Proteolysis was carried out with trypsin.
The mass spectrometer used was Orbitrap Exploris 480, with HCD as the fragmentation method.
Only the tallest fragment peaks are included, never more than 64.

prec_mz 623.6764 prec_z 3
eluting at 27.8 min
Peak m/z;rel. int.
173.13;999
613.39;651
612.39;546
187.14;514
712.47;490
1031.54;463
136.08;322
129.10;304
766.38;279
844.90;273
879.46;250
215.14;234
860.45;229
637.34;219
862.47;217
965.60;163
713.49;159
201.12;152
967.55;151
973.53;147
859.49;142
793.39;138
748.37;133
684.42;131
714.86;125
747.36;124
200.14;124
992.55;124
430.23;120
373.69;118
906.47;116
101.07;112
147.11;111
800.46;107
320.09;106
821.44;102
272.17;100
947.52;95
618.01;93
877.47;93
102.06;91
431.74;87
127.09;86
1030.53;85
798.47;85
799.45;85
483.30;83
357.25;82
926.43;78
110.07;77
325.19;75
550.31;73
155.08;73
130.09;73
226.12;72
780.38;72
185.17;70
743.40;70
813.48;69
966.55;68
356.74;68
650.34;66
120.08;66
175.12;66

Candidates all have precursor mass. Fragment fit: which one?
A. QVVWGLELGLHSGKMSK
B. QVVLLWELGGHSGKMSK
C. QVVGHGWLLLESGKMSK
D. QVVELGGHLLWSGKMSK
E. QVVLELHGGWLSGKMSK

QVVGHGWLLLESGKMSK (C). b and y ions that find a matching peak: 4 for A, 4 for B, 9 for C, 4 for D and 4 for E.

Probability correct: 0.99
Fragment assignments: 101.07 [a1]; 102.06 [imm. E]; 110.07 [imm. H]; 129.10 [y1-H2O]; 130.09 [y1-NH3]; 147.11 [y1]; 200.14 [a2]; 373.69 [b7-H2O++]; 430.23 [b8-H2O++]; 550.31 [y5]; 618.01 [p-NH3+++]; 637.34 [y6]; 743.40 [y13++]; 747.36 [b7-NH3]; 748.37 [y7-H2O]; 766.38 [y7]; 821.44 [y15++]; 860.45 [b8-NH3]; 862.47 [y16-NH3++]; 877.47 [b8]; 879.46 [y8]; 973.53 [b9-NH3]; 992.55 [y9]